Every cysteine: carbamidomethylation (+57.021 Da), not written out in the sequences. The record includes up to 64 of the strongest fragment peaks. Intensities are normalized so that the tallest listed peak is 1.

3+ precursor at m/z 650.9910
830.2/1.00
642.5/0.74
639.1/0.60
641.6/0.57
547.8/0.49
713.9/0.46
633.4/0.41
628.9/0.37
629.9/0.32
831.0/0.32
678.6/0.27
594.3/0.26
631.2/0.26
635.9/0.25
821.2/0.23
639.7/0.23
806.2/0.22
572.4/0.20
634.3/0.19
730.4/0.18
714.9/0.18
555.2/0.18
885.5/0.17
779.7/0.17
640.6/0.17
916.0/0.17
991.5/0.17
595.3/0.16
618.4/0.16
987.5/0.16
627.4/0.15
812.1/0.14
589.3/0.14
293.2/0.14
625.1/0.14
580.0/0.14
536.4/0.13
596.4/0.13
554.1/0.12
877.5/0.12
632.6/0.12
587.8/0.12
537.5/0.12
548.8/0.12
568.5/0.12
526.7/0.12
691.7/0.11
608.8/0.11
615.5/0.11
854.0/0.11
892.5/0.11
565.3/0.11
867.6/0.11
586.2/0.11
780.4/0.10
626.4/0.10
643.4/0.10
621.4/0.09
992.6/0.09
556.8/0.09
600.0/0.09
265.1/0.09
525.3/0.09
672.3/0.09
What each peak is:
987.5: y8
572.4: y9++
628.9: y10++
678.6: y11++
713.9: y12++
779.7: y13++
830.2: y14++
293.2: b2
525.3: b4
265.1: a2
Potential peptides: {"YETMAVLRPDITEEQR": "99%"}
Molecular formula: C83H135N23O29S | Calculated mass: 1949.9517 Da | Intensity explained: 22% | From protein: Ribosomal protein S6 (KP509_32G022300, A0A8T2QTT9) | Residues: 112-127 | Protein's organism: Ceratopteris richardii | Measured neutral mass: 1949.951 Da | Stretches of unproven order: Y1-E2, P9-R16

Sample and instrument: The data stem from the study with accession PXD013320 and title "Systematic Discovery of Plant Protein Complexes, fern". The sample derives from Ceratopteris richardii. Sample details: run type: fraction series; material: frond extract; extract: native extract, size exclusion chromatography. Proteins were digested with trypsin. Instrument used: Orbitrap Fusion. Fragments were measured at unit resolution, so match them within 0.5 m/z.